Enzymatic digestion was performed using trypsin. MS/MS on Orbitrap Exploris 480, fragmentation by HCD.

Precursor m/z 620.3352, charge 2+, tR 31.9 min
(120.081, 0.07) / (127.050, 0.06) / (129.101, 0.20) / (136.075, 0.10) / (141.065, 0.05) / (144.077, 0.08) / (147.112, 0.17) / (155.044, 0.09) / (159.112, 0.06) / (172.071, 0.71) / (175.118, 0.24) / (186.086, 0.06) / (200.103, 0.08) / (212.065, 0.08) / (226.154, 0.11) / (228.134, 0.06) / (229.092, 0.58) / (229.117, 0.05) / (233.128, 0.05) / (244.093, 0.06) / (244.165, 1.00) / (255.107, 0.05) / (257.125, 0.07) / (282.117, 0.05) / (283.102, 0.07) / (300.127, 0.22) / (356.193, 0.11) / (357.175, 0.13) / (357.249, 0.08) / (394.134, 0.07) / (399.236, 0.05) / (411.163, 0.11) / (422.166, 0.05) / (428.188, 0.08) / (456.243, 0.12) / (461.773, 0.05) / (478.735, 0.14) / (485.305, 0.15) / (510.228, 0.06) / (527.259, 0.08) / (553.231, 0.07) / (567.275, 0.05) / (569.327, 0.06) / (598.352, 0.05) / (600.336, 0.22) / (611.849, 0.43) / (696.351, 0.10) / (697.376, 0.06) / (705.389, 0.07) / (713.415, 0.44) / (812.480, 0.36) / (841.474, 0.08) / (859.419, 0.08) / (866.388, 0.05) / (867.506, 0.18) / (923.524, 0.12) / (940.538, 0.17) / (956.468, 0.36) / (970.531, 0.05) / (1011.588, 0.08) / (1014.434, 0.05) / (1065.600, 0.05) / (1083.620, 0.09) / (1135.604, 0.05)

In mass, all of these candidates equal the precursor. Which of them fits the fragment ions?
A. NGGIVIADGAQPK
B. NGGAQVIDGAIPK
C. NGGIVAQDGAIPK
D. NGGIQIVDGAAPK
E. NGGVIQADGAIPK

B, sequence NGGAQVIDGAIPK.

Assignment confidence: almost certain, 99%
Labelled peaks: y1-18 (129.101); a2 (144.077); y1 (147.112); b2-17 (155.044); b2 (172.071); int GGA (186.086); int AQ (200.103); b3-17 (212.065); y2-18 (226.154); int QV (228.134); b3 (229.092); int ID (229.117); int DGA (244.093); y2 (244.165); int GAQ (257.125); b4-18 (282.117); b4-17 (283.102); b4 (300.127); int GAQV (356.193); int IDGA (357.175); y3 (357.249); b5-17 (411.163); b5 (428.188); int QVID (456.243); y9-18^2 (461.773); y5 (485.305); b6-17 (510.228); b6 (527.259); y6 (600.336); y7 (713.415); y8 (812.480); b10-17 (866.388); y9-17 (923.524); y9 (940.538); y10 (1011.588)